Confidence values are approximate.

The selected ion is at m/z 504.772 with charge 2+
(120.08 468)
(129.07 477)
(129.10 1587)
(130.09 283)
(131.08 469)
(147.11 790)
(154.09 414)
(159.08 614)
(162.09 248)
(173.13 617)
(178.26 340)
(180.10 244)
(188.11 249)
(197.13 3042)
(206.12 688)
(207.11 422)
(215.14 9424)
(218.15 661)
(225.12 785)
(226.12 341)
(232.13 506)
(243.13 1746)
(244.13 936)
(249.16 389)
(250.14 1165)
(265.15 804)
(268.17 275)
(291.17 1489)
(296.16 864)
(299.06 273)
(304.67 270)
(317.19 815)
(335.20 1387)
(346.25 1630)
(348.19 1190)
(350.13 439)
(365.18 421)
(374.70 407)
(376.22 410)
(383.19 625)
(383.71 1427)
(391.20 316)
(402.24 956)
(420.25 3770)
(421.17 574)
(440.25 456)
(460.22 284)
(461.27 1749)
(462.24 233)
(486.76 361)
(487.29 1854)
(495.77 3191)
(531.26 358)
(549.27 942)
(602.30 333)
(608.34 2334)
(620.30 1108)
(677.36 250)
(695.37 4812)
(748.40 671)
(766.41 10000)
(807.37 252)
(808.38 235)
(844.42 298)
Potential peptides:
1) EIASFDKAK (confidence 99%)
Calculated mass: 1007.5288 Da | Bonds covered: 8 of 8 | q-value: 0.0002 | Protein: Thymosin beta-10 (TMSB10, P63313) | Location: 9-17 | Species: Homo sapiens | Observed mass: 1007.529 Da | Order not shown by the fragments: none
Fragment annotation:
(120.08 468) Imm-F
(129.07 477) unknown
(129.10 1587) y1-H2O
(130.09 283) y1-NH3
(131.08 469) internal AS-CO
(147.11 790) y1
(154.09 414) unknown
(159.08 614) internal AS
(162.09 248) unknown
(173.13 617) unknown
(178.26 340) unknown
(180.10 244) unknown
(188.11 249) unknown
(197.13 3042) unknown
(206.12 688) unknown
(207.11 422) unknown
(215.14 9424) a2
(218.15 661) y2
(225.12 785) b2-H2O
(226.12 341) unknown
(232.13 506) unknown
(243.13 1746) b2
(244.13 936) internal DK
(249.16 389) unknown
(250.14 1165) unknown
(265.15 804) unknown
(268.17 275) unknown
(291.17 1489) unknown
(296.16 864) b3-H2O
(299.06 273) unknown
(304.67 270) y5++
(317.19 815) unknown
(335.20 1387) unknown
(346.25 1630) y3
(348.19 1190) y6++
(350.13 439) internal SFD
(365.18 421) unknown
(374.70 407) y7-H2O++
(376.22 410) unknown
(383.19 625) b4-H2O
(383.71 1427) y7++
(391.20 316) internal FDK
(402.24 956) unknown
(420.25 3770) unknown
(421.17 574) internal ASFD
(440.25 456) y8++
(460.22 284) unknown
(461.27 1749) y4
(462.24 233) internal FDKA
(486.76 361) unknown
(487.29 1854) unknown
(495.77 3191) p-H2O++
(531.26 358) unknown
(549.27 942) unknown
(602.30 333) unknown
(608.34 2334) y5
(620.30 1108) unknown
(677.36 250) y6-H2O
(695.37 4812) y6
(748.40 671) y7-H2O
(766.41 10000) y7
(807.37 252) unknown
(808.38 235) unknown
(844.42 298) b8-H2O

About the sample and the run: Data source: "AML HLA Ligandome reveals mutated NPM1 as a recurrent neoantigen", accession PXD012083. Sample organism: Homo sapiens. Sample details: clinical group: acute myeloid leukemia; extract: HLA-bound peptides (immunoprecipitation). No protease step here; the peptides were measured undigested. For these spectra the fragmentation method was HCD.